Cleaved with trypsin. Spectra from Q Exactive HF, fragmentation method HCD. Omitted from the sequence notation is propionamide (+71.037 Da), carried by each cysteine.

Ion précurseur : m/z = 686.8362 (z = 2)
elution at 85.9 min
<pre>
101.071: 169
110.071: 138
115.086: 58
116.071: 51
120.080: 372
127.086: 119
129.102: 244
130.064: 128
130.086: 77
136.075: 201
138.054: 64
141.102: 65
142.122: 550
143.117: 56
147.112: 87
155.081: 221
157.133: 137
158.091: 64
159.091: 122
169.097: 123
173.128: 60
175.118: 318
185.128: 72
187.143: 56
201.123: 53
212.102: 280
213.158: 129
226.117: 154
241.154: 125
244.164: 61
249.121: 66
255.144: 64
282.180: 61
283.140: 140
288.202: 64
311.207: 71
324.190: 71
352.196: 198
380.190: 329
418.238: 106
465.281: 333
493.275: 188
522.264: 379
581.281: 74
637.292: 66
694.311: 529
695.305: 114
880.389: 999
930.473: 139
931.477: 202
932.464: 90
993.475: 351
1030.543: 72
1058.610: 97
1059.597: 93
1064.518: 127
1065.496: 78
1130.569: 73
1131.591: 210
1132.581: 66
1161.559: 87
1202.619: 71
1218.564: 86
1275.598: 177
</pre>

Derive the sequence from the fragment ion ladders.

For precursor m/z 686.8362 and charge 2+: neutral mass 1371.658 Da.

Stepping through the y ions from the C-terminus, beginning from water plus a proton (19.018):
y1 175.118: +156.100 = R
y? 522.264: +347.146 = a stretch of undetermined residues
y? 637.292: +115.028 = D
y? 694.311: +57.019 = G
y? 880.389: +186.078 = W
y? 993.475: +113.086 = L/I
y? 1064.518: +71.043 = A
y? 1161.559: +97.041 = P
y? 1275.598: +114.039 = possibly N, or G + G
MH+ exceeds the last y ion by 97.07, corresponding to P

Reading the b ions from the N-terminus, with a proton (1.007) as the start:
b2 155.081: +154.074 = a mass that would fit G + P
b3 212.102: +57.021 = G
b5 380.190: +168.088 = a mass that would fit A + P
b6 493.275: +113.085 = L/I

Joining the ladders at b 155.081 and y 1275.598: 57.01 = G

Reading, N- to C-terminus: PGGPALWGD<gap 347.146>R (unresolved stretches are given as masses). L is written for L/I.

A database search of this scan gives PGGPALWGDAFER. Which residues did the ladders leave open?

347.146 = AFE (calculated 347.148)
Whole peptide: calculated 1371.657 Da, measured 1371.658.

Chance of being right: 99%
Assigned peaks:
  880.389 y_7
  694.311 y_6
  522.264 y_4
  120.080 imm(F)
  993.475 y_8
  465.281 a_6
  380.190 b_5
  175.118 y_1
  212.102 b_3
  155.081 b_2
  352.196 a_5
  493.275 b_6
  1275.598 y_12
  226.117 internal GPA
  283.140 internal GGPA
  157.133 internal AL-CO
  1064.518 y_9
  169.097 internal PA
  159.091 imm(W)
  127.086 a_2
  1161.559 y_10
  581.281 y_10 2+
  185.128 internal AL
  637.292 y_5
  141.102 internal PA-CO
  158.091 y_1-NH3
  282.180 internal PAL